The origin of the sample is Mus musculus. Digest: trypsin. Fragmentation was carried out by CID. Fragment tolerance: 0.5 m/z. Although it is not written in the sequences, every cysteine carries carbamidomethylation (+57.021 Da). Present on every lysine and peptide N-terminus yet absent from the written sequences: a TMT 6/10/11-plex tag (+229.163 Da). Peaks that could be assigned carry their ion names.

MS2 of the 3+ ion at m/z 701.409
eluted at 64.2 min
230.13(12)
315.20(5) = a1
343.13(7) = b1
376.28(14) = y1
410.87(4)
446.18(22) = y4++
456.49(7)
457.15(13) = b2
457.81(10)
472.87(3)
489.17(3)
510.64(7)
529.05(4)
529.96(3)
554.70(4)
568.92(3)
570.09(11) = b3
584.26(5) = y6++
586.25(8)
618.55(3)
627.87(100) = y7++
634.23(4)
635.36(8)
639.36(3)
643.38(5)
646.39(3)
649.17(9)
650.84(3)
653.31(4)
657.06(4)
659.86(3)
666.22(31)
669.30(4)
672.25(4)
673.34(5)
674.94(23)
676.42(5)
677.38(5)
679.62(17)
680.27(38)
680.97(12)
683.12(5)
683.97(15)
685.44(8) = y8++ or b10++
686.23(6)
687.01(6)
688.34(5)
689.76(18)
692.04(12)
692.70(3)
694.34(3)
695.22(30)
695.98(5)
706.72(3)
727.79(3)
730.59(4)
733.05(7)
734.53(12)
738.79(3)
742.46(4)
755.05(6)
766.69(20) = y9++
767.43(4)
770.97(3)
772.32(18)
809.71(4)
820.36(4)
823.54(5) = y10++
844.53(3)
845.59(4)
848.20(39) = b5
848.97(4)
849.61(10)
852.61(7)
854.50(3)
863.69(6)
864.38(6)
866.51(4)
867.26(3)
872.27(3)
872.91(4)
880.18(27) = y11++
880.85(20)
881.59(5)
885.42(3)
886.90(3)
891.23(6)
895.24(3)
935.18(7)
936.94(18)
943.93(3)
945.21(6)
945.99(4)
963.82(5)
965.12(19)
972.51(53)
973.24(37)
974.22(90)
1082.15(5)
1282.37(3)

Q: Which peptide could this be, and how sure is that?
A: INLYDSFEASKK, 0.99